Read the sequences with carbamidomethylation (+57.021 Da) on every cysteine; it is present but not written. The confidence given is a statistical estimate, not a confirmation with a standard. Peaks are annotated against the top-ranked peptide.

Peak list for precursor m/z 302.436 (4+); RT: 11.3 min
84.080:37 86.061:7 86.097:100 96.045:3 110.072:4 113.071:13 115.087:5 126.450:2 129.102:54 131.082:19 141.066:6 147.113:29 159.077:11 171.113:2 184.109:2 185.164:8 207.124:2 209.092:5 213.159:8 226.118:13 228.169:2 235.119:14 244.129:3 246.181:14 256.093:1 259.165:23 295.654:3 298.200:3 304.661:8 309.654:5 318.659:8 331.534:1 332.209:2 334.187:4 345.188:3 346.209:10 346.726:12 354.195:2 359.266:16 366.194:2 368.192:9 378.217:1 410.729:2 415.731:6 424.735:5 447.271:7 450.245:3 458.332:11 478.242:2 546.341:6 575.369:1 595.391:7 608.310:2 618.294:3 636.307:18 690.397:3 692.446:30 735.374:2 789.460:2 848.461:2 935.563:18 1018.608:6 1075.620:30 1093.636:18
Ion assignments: {"86.097": "imm. L/I", "129.102": "y1-H2O", "84.080": "imm. K-NH3", "1075.620": "y10-H2O", "692.446": "y6", "147.113": "y1", "131.082": "internal GT-CO", "935.563": "y8", "1093.636": "y10", "359.266": "y3", "246.181": "y2", "235.119": "internal PH", "346.726": "y6^2+", "458.332": "y4", "159.077": "internal GT", "346.209": "y9^3+", "213.159": "internal VL", "185.164": "internal VL-CO", "447.271": "internal PHVL", "595.391": "y5", "141.066": "internal GT-H2O", "1018.608": "y9-H2O", "546.341": "internal PHVLV", "415.731": "b8-H2O^2+", "424.735": "b8^2+", "334.187": "internal PHV", "110.072": "imm. H", "298.200": "y5^2+", "244.129": "internal DK", "171.113": "b2", "478.242": "internal DKPH", "228.169": "y2-H2O", "848.461": "b8", "366.194": "b7-H2O^2+", "207.124": "internal PH-CO"}
Sequence: LGTDKPHVLVK
How sure: near certain
Modifications: none; Elemental formula: C55H95N15O15; Monoisotopic mass: 1205.7132 Da; Taxon: Sordaria macrospora; Measured neutral mass: 1205.715 Da

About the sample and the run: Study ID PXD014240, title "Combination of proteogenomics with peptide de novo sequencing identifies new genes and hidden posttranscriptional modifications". The sample under study is from Sordaria macrospora. Experimental condition: strain: R19027 (wild type); genotype: wild type; genome: PRJNA391581; material: mycelium; time: 7 days; medium: BMM liquid medium; method: trypsin digestion, pH 8. The proteins had been digested by trypsin.